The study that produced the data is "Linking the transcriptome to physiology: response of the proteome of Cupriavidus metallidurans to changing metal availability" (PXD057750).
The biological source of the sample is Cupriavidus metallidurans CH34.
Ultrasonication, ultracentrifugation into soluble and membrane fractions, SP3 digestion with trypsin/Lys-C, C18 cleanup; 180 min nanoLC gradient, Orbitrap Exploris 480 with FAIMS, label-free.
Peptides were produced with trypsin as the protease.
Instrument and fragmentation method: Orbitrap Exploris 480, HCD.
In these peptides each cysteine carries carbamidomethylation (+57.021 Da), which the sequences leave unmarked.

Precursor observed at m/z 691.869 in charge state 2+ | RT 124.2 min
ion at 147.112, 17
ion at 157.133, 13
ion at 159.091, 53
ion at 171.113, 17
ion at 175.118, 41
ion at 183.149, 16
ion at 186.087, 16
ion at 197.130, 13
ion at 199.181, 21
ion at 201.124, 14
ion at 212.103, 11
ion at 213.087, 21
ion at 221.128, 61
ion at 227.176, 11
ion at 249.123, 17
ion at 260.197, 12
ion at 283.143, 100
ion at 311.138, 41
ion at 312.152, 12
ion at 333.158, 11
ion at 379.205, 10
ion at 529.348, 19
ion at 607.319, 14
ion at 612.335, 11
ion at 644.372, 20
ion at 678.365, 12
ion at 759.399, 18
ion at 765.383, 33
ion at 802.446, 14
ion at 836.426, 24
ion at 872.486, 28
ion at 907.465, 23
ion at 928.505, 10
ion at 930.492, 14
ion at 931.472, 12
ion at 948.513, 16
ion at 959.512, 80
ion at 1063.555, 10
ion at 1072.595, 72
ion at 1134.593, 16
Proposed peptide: FYLSLDDQLLR, 99%
Modified residues: none
Formula: C64H99N15O19
Theoretical neutral mass: 1381.7242 Da
Intensity explained: 48%
Assigned peaks:
m/z 175.118: y1
m/z 199.181: int. LL-CO
m/z 201.124: int. LS
m/z 227.176: int. LL
m/z 283.143: a2
m/z 311.138: b2
m/z 529.348: y4
m/z 644.372: y5
m/z 759.399: y6
m/z 872.486: y7
m/z 959.512: y8
m/z 1072.595: y9